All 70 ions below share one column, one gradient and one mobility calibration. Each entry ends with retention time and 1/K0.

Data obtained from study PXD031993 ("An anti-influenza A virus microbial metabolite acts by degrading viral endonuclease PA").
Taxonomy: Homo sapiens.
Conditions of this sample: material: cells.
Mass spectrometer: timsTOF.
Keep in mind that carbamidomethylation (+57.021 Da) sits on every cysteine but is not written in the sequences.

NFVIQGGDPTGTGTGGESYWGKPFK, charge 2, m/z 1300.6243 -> 1/K0 1.321, RT 55.0 min
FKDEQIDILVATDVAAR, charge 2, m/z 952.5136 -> 1/K0 1.172, RT 59.5 min
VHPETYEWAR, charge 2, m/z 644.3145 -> 1/K0 0.947, RT 21.9 min
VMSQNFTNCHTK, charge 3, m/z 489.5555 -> 1/K0 0.792, RT 10.4 min
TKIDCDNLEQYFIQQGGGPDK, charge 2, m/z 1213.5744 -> 1/K0 1.292, RT 54.3 min
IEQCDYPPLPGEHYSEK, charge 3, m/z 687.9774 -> 1/K0 0.870, RT 33.8 min
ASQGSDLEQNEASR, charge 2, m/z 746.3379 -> 1/K0 1.001, RT 8.3 min
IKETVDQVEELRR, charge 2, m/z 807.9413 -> 1/K0 1.093, RT 21.0 min
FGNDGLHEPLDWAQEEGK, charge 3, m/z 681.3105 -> 1/K0 0.862, RT 48.8 min
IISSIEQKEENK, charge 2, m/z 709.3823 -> 1/K0 1.025, RT 11.6 min
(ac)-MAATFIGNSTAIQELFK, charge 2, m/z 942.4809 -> 1/K0 1.150, RT 88.1 min
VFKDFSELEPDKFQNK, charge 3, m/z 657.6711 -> 1/K0 0.896, RT 42.4 min
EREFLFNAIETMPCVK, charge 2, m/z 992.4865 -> 1/K0 1.206, RT 67.8 min
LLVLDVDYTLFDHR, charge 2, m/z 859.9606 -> 1/K0 1.169, RT 78.5 min
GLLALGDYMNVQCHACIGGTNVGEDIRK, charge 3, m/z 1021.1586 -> 1/K0 1.160, RT 61.4 min
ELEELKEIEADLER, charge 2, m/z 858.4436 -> 1/K0 1.127, RT 68.1 min
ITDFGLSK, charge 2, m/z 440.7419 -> 1/K0 0.794, RT 32.9 min
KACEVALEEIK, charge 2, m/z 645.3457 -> 1/K0 0.962, RT 24.9 min
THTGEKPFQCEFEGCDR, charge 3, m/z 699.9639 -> 1/K0 0.869, RT 20.1 min
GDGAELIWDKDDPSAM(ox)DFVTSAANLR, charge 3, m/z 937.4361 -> 1/K0 1.004, RT 68.5 min
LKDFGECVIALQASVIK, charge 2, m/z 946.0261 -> 1/K0 1.198, RT 65.5 min
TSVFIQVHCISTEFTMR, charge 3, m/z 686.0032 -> 1/K0 0.890, RT 65.1 min
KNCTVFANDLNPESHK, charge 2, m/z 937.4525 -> 1/K0 1.135, RT 23.1 min
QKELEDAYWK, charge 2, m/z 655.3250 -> 1/K0 0.975, RT 24.8 min
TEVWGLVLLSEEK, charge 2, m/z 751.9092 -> 1/K0 1.039, RT 79.1 min
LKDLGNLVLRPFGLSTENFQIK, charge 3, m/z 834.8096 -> 1/K0 1.003, RT 75.3 min
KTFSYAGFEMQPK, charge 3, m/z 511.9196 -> 1/K0 0.830, RT 38.5 min
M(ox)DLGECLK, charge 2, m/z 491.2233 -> 1/K0 0.842, RT 19.9 min
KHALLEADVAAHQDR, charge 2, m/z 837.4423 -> 1/K0 1.093, RT 12.0 min
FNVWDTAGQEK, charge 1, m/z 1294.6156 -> 1/K0 1.299, RT 40.0 min
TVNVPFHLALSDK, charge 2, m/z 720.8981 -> 1/K0 1.050, RT 54.0 min
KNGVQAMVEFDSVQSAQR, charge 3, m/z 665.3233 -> 1/K0 0.871, RT 41.0 min
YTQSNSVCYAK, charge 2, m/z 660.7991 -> 1/K0 0.972, RT 10.6 min
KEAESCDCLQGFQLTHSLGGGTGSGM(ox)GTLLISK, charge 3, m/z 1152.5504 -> 1/K0 1.115, RT 55.9 min
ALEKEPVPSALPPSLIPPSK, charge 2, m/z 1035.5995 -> 1/K0 1.246, RT 54.7 min
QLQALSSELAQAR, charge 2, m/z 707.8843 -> 1/K0 1.036, RT 41.6 min
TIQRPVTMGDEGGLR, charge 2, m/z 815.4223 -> 1/K0 1.059, RT 24.7 min
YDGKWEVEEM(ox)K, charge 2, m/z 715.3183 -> 1/K0 0.969, RT 19.1 min
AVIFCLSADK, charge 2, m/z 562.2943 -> 1/K0 0.885, RT 48.3 min
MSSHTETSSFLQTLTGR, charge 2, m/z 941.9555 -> 1/K0 1.142, RT 51.7 min
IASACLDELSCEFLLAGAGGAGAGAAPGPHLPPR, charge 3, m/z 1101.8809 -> 1/K0 1.306, RT 78.7 min
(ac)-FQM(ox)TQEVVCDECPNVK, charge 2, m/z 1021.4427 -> 1/K0 1.176, RT 18.9 min
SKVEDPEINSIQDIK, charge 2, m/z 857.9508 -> 1/K0 1.094, RT 32.7 min
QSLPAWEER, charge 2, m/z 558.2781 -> 1/K0 0.869, RT 30.0 min
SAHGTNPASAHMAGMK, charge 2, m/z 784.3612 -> 1/K0 1.055, RT 7.9 min
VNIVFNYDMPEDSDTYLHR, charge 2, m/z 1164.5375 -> 1/K0 1.285, RT 60.8 min
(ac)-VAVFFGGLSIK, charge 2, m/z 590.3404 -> 1/K0 0.939, RT 82.5 min
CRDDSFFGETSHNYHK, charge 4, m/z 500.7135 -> 1/K0 0.792, RT 16.0 min
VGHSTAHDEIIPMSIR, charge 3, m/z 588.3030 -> 1/K0 0.876, RT 33.4 min
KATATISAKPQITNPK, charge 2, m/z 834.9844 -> 1/K0 1.131, RT 12.1 min
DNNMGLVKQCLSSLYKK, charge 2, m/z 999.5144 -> 1/K0 1.203, RT 59.5 min
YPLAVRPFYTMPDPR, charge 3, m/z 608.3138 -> 1/K0 0.907, RT 58.0 min
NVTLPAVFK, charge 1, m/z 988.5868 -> 1/K0 1.196, RT 53.9 min
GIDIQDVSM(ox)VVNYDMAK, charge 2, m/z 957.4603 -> 1/K0 1.172, RT 68.8 min
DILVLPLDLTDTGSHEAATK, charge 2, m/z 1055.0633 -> 1/K0 1.271, RT 75.2 min
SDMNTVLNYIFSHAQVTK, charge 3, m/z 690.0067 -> 1/K0 0.916, RT 82.7 min
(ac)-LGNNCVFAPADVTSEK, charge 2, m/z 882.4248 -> 1/K0 1.114, RT 52.6 min
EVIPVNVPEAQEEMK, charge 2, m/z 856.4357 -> 1/K0 1.073, RT 49.3 min
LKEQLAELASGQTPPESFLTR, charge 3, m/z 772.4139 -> 1/K0 0.934, RT 58.6 min
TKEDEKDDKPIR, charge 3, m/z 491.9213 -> 1/K0 0.822, RT 6.5 min
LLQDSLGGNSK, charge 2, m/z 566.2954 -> 1/K0 0.891, RT 21.2 min
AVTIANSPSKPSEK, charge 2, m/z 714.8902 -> 1/K0 1.032, RT 9.8 min
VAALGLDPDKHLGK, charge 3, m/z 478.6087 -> 1/K0 0.805, RT 27.2 min
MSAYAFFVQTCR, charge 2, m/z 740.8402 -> 1/K0 1.014, RT 61.0 min
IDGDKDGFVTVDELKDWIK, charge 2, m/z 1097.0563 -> 1/K0 1.231, RT 70.7 min
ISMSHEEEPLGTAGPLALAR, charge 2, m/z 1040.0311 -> 1/K0 1.231, RT 52.3 min
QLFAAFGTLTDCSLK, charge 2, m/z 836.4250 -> 1/K0 1.097, RT 73.2 min
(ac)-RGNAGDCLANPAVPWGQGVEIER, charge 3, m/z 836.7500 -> 1/K0 0.989, RT 52.4 min
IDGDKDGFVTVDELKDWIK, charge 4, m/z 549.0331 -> 1/K0 0.887, RT 70.7 min
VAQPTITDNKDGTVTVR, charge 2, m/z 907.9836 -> 1/K0 1.164, RT 23.4 min